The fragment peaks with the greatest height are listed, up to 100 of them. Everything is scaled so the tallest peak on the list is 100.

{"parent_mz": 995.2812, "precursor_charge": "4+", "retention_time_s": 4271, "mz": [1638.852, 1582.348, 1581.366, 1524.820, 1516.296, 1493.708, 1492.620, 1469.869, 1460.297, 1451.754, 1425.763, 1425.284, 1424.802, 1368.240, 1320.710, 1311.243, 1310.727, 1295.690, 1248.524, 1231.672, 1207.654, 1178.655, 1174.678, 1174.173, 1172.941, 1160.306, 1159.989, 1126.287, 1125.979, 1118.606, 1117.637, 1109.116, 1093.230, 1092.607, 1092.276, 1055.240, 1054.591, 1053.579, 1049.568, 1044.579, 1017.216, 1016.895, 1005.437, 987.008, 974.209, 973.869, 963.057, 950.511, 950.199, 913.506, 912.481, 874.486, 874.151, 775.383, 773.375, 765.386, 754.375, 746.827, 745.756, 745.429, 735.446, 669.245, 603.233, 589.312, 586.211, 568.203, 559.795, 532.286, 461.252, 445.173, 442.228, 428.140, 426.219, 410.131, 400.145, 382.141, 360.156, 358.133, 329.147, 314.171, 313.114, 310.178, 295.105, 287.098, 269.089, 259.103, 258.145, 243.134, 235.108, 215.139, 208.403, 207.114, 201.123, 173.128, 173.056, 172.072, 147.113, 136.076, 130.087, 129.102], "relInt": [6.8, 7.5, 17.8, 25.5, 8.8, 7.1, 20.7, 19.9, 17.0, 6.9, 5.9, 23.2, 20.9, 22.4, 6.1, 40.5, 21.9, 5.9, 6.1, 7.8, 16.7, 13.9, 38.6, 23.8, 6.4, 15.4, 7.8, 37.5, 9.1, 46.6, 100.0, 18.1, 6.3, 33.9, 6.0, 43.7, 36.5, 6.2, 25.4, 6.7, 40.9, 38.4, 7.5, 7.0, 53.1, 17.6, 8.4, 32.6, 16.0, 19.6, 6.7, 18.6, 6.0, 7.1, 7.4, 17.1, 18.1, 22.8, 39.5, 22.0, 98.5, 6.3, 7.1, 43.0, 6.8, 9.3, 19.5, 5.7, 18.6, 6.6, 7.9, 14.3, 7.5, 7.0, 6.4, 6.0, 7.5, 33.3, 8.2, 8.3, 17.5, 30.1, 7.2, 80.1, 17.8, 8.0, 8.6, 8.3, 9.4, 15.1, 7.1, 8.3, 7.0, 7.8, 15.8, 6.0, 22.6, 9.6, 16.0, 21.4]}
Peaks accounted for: 147.113 is y1+ | 310.178 is y2+ | 1469.869 is y12+ | 735.446 is y12++ | 1117.637 is y19++ | 745.429 is y19+++ | 1174.173 is y20++ | 1310.727 is y22++ | 874.151 is y22+++ | 1368.240 is y23++ | 1424.802 is y24++ | 950.199 is y24+++ | 1460.297 is y25++ | 973.869 is y25+++ | 1524.820 is y26++ | 1016.895 is y26+++ | 1581.366 is y27++ | 1054.591 is y27+++ | 1092.276 is y28+++ | 1125.979 is y29+++ | 1178.655 is y31+++ | 1207.654 is y32+++ | 173.056 is b2+ | 287.098 is b3+ | 358.133 is b4+ | 445.173 is b5+ | 603.233 is b7+ | 129.102 is y1-H2O+ | 130.087 is y1-NH3+ | 1109.116 is y19-NH3++ | 1516.296 is y26-NH3++ | 269.089 is b3-H2O+ | 428.140 is b5-NH3+ | 586.211 is b7-NH3+ | 259.103 is a3+ | 172.072 is int. GN | 215.139 is int. TL | 243.134 is int. LE | 314.171 is int. LEA | 442.228 is int. PTDK | 136.076 is Imm-Y | 974.209 is y25+++ 13C | 1174.678 is y20++ 13C
Best hit: DGNASGTTLLEALDC[Carbamidomethyl]ILPPTRPTDKPLRLPLQDVYK, high
PTMs: carbamidomethylation on C15
Elemental formula: C175H289N47O56S
Backbone bonds with an ion: 17 of 35
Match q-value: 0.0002
Observed mass: 3977.096 Da
Likely also present: SFIKDYPVVSIEDPFDQDDWGAWQK, 3+, precursor 995.80. Ions: 235.108 is b2+ | 461.252 is y3+ | 532.286 is y4+ | 754.375 is b6+ | 775.383 is y6+ | 1005.437 is y8+ | 1049.568 is b9+ | 1248.524 is y10+

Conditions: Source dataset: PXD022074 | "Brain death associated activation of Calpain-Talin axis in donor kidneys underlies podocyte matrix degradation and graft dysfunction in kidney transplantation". Derived from Homo sapiens. Conditions of this sample: run type: fraction series; material: kidney cortex biopsy, pooled; fraction: gel slice 14. Digest: trypsin. Mass spectrometer used: Q Exactive HF.